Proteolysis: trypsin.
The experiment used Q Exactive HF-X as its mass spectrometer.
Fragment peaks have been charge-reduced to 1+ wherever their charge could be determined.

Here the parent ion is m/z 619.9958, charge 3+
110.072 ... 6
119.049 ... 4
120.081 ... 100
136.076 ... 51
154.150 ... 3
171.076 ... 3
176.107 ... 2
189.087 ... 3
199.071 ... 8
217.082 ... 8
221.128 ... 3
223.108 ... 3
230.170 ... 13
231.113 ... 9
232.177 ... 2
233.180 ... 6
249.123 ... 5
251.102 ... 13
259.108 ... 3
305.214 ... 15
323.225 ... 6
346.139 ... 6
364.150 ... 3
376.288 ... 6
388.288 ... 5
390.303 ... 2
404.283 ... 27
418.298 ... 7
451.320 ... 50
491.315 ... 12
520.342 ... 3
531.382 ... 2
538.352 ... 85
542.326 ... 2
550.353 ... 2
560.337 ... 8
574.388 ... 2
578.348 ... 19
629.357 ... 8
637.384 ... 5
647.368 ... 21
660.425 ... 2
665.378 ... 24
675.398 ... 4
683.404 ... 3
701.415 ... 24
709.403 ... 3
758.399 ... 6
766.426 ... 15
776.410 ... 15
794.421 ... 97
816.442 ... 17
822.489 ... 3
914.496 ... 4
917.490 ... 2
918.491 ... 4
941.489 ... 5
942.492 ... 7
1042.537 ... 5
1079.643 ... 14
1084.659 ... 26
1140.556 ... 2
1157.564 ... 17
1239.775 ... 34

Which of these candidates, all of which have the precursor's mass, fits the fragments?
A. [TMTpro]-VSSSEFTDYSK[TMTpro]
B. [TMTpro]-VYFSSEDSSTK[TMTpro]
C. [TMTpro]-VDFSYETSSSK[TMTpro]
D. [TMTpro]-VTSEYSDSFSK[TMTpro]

A; [TMTpro]-VSSSEFTDYSK[TMTpro]. The b and y ions that match come to 13 for A, 2 for B, 4 for C and 3 for D.

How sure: 99%
Peak identities: imm F at 120.081, imm Y at 136.076, int SE-CO at 189.087, int SE-H2O at 199.071, int SE at 217.082, int FT-CO at 221.128, int YS-CO at 223.108, int FT-H2O at 231.113, int FT at 249.123, int YS at 251.102, whole tag at 305.214, int SEF-H2O at 346.139, int SEF at 364.150, a1 at 376.288, b1 at 404.283, y1 at 451.320, b2 at 491.315, y2-H2O at 520.342, y2 at 538.352, a3 at 550.353, b3-H2O at 560.337, b3 at 578.348, a4 at 637.384, b4-H2O at 647.368, b4 at 665.378, y3-H2O at 683.404, y3 at 701.415, a5 at 766.426, b5-H2O at 776.410, b5 at 794.421, y4 at 816.442, y5 at 917.490, b6 at 941.489, b7 at 1042.537, b8 at 1157.564